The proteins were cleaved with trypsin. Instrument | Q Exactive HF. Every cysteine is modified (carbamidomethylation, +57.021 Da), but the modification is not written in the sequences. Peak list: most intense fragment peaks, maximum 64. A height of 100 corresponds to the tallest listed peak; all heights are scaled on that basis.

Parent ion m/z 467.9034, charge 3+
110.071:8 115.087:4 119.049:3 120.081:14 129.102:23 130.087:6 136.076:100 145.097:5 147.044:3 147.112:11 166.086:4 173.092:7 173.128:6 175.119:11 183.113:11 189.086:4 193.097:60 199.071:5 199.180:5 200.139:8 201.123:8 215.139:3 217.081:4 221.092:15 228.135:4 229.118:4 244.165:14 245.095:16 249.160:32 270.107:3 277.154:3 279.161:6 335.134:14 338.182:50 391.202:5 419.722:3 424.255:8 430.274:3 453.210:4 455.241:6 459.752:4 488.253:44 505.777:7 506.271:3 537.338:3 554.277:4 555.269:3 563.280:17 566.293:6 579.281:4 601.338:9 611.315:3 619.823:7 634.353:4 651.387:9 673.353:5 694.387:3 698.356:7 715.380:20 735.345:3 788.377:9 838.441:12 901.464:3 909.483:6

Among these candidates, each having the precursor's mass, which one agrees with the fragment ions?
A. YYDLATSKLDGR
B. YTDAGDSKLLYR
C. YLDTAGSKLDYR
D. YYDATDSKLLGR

Answer: C

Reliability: 99%
Peak assignments: [(175.119, "y1"), (338.182, "y2"), (453.210, "y3"), (566.293, "y4"), (694.387, "y5"), (838.441, "y7"), (419.722, "y7^2+"), (909.483, "y8"), (455.241, "y8^2+"), (563.280, "y10^2+"), (619.823, "y11^2+"), (277.154, "b2"), (554.277, "y10-H2O^2+"), (611.315, "y11-NH3^2+"), (249.160, "a2"), (136.076, "Y immonium")]